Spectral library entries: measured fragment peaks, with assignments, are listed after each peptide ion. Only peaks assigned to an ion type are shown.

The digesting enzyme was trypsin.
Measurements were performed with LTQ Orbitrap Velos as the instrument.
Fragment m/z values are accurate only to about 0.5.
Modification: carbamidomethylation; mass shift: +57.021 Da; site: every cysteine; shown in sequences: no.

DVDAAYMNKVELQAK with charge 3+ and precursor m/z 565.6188
187.0 7 a2
215.1 3 b2
459.4 2 y4
472.2 3 b5
588.3 6 y5
589.4 1 y5 isotope
612.5 9 y10²⁺
648.1 14 y11²⁺
683.5 10 y12²⁺
687.4 2 y6
741.1 100 y13²⁺
Conf.: good